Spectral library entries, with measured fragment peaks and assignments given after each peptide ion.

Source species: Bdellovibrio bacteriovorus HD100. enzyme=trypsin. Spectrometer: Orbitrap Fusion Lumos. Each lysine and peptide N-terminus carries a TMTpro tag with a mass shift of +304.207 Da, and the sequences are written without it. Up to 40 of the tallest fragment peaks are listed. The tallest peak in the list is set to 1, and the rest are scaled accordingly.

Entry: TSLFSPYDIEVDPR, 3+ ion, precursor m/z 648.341
120.081,0.160 [imm F]
136.076,0.018 [imm Y]
175.119,0.064 [y1]
185.092,0.022 [int SP]
226.819,0.072
233.128,0.086 [int PY-CO]
254.161,0.014 [y2-H2O]
255.145,0.044 [y2-NH3]
261.123,0.020 [int PY]
272.171,1.000 [y2]
376.150,0.199 [int PYD]
406.262,0.053 [b1]
420.743,0.017
446.266,0.037
461.237,0.021
463.181,0.049 [int SPYD]
475.281,0.036 [b2-H2O]
486.267,0.018 [y4]
489.234,0.023 [int PYDI]
492.292,0.019
493.294,0.183 [b2]
578.383,0.092 [a3]
588.367,0.053 [b3-H2O]
599.309,0.037
605.373,0.033
606.377,0.428 [b3]
615.309,0.073 [y5]
618.277,0.027 [int PYDIE]
725.450,0.053 [a4]
728.392,0.070 [y6]
752.448,0.014
753.445,0.206 [b4]
812.483,0.040 [a5]
822.466,0.088 [b5-H2O]
832.373,0.021
840.478,0.193 [b5]
843.419,0.096 [y7]
1006.482,0.058 [y8]
1103.534,0.084 [y9]
1215.623,0.027 [b8]
Conf.: very high

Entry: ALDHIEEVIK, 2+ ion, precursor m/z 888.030
226.813,0.671
226.829,0.719
230.169,0.186
305.213,0.265 [whole tag]
376.251,0.412 [b1]
451.319,0.979 [y1]
477.094,0.106
489.334,0.237 [b2]
556.800,0.217 [b7++]
564.404,0.519 [y2]
604.362,1.000 [b3]
663.472,0.249 [y3]
713.423,0.123 [a4]
714.430,0.205
741.420,0.616 [b4]
793.519,0.125
854.503,0.241 [b5]
855.504,0.394
879.526,0.463
921.550,0.408 [y5]
983.548,0.262 [b6]
1034.642,0.170 [y6]
1035.649,0.185 [y6 iso1]
1112.593,0.354 [b7]
1113.589,0.390 [b7 iso1]
1156.132,0.112
1171.701,0.212 [y7]
1172.703,0.500
1184.661,0.145
1211.658,0.304 [b8]
1212.661,0.589
1287.728,0.138
1324.737,0.143 [b9]
1325.743,0.410
1597.901,0.169
1614.931,0.739
1615.922,0.970
1617.929,0.182
1618.932,0.840
1620.940,0.602
Conf.: very high

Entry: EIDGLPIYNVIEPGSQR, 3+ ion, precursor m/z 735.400
136.075,0.130 [imm Y]
175.118,0.038 [y1]
183.148,0.162 [int LP-CO]
211.143,0.132 [int LP]
214.118,0.024 [int NV]
226.827,0.049
278.112,0.094 [int YN]
374.206,0.061 [int PIY]
377.181,0.041 [int YNV]
416.739,0.064
434.256,0.098 [b1]
447.229,0.026 [y4]
451.319,0.071
465.265,0.097
484.251,0.023
488.249,0.120 [int PIYN]
527.255,0.102 [y5-NH3]
544.281,0.596 [y5]
547.339,0.059 [b2]
550.387,0.026
587.315,0.046 [int PIYNV]
655.312,0.032 [y6-H2O]
662.366,0.125 [b3]
673.324,0.202 [y6]
710.398,0.026
719.387,0.526 [b4]
786.407,0.508 [y7]
804.475,0.229 [a5]
814.462,0.040 [b5-H2O]
831.469,0.027
832.470,1.000 [b5]
885.474,0.121 [y8]
929.524,0.033 [b6]
982.494,0.027 [y9-NH3]
999.517,0.166 [y9]
1042.606,0.141 [b7]
1145.554,0.032 [y10-NH3]
1162.580,0.154 [y10]
1372.721,0.028 [y12]
1373.719,0.037 [y12 iso1]
Conf.: very high

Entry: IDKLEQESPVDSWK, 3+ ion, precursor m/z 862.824
226.816,0.761
226.832,0.302
230.170,0.146
232.176,0.128
233.180,0.218
305.215,0.302 [whole tag]
379.231,0.151
418.296,0.246 [b1]
451.320,0.746 [y1]
483.317,0.124 [b3++]
522.359,0.117
533.325,0.273 [b2]
604.381,0.280 [b5++]
637.398,0.299 [y2]
668.407,0.260 [b6++]
704.375,0.194
704.877,0.316
724.430,0.619 [y3]
732.932,0.493 [b7++]
742.382,0.292
775.462,0.200
776.447,0.513 [b8++]
806.927,0.250
839.456,0.330 [y4]
843.432,0.157
874.521,0.163
918.576,0.120
932.020,0.202 [b11++]
932.526,0.274 [b11++ iso1]
959.617,0.119
1035.576,0.484 [y6]
1122.611,0.228 [y7]
1204.655,0.175
1213.161,0.174
1213.664,1.000
1304.724,0.160
1391.749,0.146
1563.834,0.131
1569.862,0.165
2266.177,0.189
Conf.: very high

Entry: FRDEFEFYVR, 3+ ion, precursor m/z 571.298
120.080,0.508 [imm F]
136.075,0.284 [imm Y]
175.119,0.528 [y1]
226.822,0.422
227.102,0.123
257.160,0.105 [y2-NH3]
300.082,0.104
317.108,0.157
362.208,0.127 [b3++]
376.251,0.255
412.731,0.110
426.730,0.171 [b4++]
437.250,0.148 [y3]
442.276,0.187
447.288,0.541
451.320,0.115
455.733,0.119
456.234,0.159
564.785,0.398 [b6++]
584.318,0.394 [y4]
594.357,0.418
624.319,0.150
638.318,0.329 [b7++]
681.390,0.187
682.392,0.189
713.356,0.217 [y5]
767.860,0.202
775.872,0.479
776.372,0.939
777.877,0.667
786.444,0.234
835.424,0.157 [b4-NH3]
860.427,0.270 [y6]
910.460,0.377
911.461,1.000
915.490,0.319
989.472,0.173 [y7]
1044.531,0.234
1104.499,0.209 [y8]
1243.574,0.149 [y9-NH3]
Conf.: very high